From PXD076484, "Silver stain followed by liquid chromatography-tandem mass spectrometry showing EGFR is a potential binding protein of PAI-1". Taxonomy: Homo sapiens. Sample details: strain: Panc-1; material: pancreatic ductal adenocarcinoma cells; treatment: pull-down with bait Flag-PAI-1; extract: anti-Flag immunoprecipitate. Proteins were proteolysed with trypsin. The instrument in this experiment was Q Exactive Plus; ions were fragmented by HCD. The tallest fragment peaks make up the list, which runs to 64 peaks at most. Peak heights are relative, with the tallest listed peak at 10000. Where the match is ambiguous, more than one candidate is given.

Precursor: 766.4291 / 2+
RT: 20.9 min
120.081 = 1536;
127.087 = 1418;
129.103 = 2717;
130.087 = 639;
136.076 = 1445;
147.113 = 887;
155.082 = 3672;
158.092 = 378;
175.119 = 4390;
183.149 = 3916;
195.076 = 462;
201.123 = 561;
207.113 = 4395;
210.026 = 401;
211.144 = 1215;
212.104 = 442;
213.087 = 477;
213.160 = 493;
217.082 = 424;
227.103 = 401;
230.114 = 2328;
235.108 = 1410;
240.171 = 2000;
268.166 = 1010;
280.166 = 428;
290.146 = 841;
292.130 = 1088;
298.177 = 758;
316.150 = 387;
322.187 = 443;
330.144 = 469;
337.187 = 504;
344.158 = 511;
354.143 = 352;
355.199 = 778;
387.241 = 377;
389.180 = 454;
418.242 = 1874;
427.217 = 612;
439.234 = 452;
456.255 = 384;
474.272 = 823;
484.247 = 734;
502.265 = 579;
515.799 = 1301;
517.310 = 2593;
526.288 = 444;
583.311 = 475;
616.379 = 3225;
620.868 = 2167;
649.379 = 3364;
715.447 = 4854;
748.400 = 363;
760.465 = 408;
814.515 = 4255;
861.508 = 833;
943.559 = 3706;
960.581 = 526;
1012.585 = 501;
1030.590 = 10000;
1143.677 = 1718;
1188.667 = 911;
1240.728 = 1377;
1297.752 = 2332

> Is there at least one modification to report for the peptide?
No, nothing to report.

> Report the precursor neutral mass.
1530.844 Da, i.e. (m/z − 1.00728) × 2.

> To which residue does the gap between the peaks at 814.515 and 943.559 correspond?
For a gap of 129.044, the match is glutamate (E), with residue mass 129.043.

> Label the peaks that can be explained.
- y1+, 175.119
- y2+, 290.146
- y3+, 418.242
- y4+, 517.310
- y5+, 616.379
- y6+, 715.447
- y7+, 814.515
- y8+, 943.559
- y9+, 1030.590
- y9++, 515.799
- y10+, 1143.677
- y11+, 1240.728
- y11++, 620.868
- y12+, 1297.752
- y12++, 649.379
- b2+, 235.108
- b3+, 292.130
- b4+, 389.180
- b5+, 502.265
- y1-NH3+, 158.092
- y9-H2O+, 1012.585
- a2+, 207.113
- a5+, 474.272
- internal-GP-CO, 127.087
- internal-GP, 155.082
- internal-PI-CO, 183.149
- internal-IS, 201.123
- internal-PI, 211.144
- internal-SE, 217.082
- internal-GPI, 268.166
- internal-PIS-H2O, 280.166
- internal-PIS, 298.177
- internal-SEV, 316.150
- internal-GPIS, 355.199
- internal-PISE, 427.217
- internal-PISEV, 526.288
- immonium F, 120.081

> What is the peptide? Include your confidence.
SFGPISEVVVVKDR
Probability: 99%

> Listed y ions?
y1, y2, y3, y4, y5, y6, y7, y8, y9, y10, y11 and y12.

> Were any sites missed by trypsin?
1, namely after K12.